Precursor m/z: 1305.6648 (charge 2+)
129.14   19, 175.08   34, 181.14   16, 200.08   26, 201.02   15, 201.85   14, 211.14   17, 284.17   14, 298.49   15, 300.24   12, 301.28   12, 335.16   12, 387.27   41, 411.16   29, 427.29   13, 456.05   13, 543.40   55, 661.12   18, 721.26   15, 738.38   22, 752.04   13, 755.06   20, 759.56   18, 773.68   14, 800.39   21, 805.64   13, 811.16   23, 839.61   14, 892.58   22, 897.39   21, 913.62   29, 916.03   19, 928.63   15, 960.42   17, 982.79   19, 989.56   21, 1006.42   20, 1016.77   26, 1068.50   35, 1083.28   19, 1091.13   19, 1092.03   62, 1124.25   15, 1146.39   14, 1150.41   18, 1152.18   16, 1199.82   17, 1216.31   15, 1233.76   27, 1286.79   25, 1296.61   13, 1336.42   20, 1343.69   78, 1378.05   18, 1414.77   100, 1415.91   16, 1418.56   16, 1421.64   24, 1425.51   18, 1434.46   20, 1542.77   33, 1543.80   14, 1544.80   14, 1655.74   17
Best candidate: AQTQPDDQAIQAGSTQGLQEGVLVR
Chance of being right: 99%
Modifications: none; Theoretical neutral mass: 2609.3045 Da; Precursor mass error: +4.0 ppm; Cleavages seen: 12 of 24; Protein: A-kinase anchor protein 5 (Akap5, D3YVF0); Location: 158-182; Species: Mus musculus; Stretches of unproven order: A1-Q2, T3-Q4, P5-I10, T15-G17, Q19-E20, G21-V22, L23-V24
Explained peaks:
175.08: y1
200.08: b2
284.17: b3-NH3
387.27: y3
411.16: b4-H2O
543.40: y5
738.38: b7-H2O
800.39: y7
913.62: y8
1068.50: b10
1092.03: y21 2+
1199.82: y11
1286.79: y12
1343.69: y13
1414.77: y14
1415.91: y14 isotope
1542.77: y15
1543.80: y15 isotope

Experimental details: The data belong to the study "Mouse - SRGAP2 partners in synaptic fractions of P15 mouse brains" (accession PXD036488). Sample from Mus musculus. Recorded for this sample: strain: Swiss; material: brain synaptic membrane fraction; time: postnatal day 15; extract: co-immunoprecipitation, on-bead tryptic digest. Protein digestion was performed with trypsin. Fragmentation: HCD; instrument: Orbitrap Fusion. Fragment tolerance: 0.5 m/z.